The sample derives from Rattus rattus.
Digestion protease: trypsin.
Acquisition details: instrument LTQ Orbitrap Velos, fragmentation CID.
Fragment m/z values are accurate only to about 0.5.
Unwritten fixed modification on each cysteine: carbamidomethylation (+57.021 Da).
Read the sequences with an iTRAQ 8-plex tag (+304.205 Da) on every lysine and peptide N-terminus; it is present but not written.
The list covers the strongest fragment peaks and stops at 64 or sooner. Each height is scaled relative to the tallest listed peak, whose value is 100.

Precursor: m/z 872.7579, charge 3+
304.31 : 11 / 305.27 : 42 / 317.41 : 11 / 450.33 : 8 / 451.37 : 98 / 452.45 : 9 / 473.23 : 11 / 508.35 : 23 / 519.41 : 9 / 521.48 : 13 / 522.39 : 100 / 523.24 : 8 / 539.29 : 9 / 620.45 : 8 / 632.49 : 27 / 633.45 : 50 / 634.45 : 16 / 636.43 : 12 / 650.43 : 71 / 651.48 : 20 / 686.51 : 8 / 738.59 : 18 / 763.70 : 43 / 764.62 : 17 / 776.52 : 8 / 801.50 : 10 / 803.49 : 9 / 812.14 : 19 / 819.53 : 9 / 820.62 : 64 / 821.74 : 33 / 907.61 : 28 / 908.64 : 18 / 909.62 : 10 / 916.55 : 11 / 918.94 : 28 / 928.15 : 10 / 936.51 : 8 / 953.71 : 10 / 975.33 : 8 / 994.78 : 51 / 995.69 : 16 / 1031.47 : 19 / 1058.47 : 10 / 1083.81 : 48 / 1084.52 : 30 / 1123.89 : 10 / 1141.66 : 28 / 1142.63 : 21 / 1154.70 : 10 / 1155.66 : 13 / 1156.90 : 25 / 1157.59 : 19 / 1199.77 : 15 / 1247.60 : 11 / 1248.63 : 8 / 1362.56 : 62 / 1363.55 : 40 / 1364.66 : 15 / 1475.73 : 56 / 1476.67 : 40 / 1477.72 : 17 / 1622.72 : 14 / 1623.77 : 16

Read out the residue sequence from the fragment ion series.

Precursor record: m/z 872.7579 | charge 3+ | neutral mass 2615.252 Da.

Start at 19.018 (water plus a proton) and follow the y series from the C-terminus:
y1 451.37: +432.35 = K(+304.21)
y2 522.39: +71.02 = A
y3 650.43: +128.04 = Q
y4 763.70: +113.27 = L/I
y5 820.62: +56.92 = G
y6 907.61: +86.99 = S
y7 994.78: +87.17 = S
y8 1141.66: +146.88 = F
Last y -> MH+ (whole peptide): 1474.60 = residues left unassigned

b ladder, read from the N-terminal end, beginning with a proton (1.007):
b2 539.29: +538.28 = a gap that could be A + Y, or F + S, or H + P, or M(+15.99) + S, after taking off the terminal +304.21
b3 686.51: +147.22 = F
b4 801.50: +114.99 = D
b5 916.55: +115.05 = D
b6 1031.47: +114.92 = D
b8 1247.60: +216.13 = a gap that could be D + T, or E + S
b9 1362.56: +114.96 = D
b10 1475.73: +113.17 = L/I
b11 1622.72: +146.99 = F

What the steps support is <gap 538.28>FDDD<gap 216.13>DLFSSGLQAK; they leave the rest open. Read L as L or I.

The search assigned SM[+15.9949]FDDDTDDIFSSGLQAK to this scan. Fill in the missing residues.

[+304.2054]-SM[+15.9949] weighs 538.273, for the gap of 538.28.
TD weighs 216.075, for the gap of 216.13.
Calculated mass 2615.252 Da; observed 2615.252 Da.

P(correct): 99%
Peak labels: 451.37 [y1]; 452.45 [y1 isotope]; 522.39 [y2]; 523.24 [y2 isotope]; 539.29 [b2]; 632.49 [y3-H2O]; 633.45 [y3-NH3]; 634.45 [y3-NH3 isotope]; 650.43 [y3]; 651.48 [y3 isotope]; 686.51 [b3]; 738.59 [b10++]; 763.70 [y4]; 764.62 [y4 isotope]; 801.50 [b4]; 812.14 [b11++]; 820.62 [y5]; 821.74 [y5 isotope]; 907.61 [y6]; 916.55 [b5]; 994.78 [y7]; 995.69 [y7 isotope]; 1031.47 [b6]; 1083.81 [b17++]; 1141.66 [y8]; 1142.63 [y8 isotope]; 1247.60 [b8]; 1248.63 [b8 isotope]; 1362.56 [b9]; 1363.55 [b9 isotope]; 1475.73 [b10]; 1476.67 [b10 isotope]; 1622.72 [b11]; 1623.77 [b11 isotope]